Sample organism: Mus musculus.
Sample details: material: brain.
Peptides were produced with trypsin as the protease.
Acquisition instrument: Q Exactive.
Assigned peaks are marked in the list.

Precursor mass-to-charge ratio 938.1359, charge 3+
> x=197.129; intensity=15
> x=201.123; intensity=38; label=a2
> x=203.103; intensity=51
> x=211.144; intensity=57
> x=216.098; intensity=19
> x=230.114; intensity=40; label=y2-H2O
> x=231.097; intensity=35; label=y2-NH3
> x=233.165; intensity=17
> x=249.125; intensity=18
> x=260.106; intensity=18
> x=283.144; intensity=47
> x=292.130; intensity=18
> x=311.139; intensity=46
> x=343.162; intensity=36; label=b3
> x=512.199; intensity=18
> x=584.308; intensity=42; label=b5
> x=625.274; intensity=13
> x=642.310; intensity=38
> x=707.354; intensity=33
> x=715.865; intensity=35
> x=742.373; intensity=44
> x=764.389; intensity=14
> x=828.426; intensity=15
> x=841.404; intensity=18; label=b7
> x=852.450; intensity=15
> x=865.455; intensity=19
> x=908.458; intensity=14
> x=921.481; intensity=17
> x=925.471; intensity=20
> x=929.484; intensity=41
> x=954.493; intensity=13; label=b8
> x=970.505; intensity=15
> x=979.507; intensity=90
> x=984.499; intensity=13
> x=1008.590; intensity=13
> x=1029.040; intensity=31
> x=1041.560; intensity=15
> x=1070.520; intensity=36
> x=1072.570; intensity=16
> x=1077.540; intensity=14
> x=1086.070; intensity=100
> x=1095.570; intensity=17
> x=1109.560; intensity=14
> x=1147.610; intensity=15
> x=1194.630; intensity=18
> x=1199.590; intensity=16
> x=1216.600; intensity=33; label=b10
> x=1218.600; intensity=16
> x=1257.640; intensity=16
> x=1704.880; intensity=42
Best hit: LDNLQQEIDFLTALYQAELSQMQT
ID confidence: 60%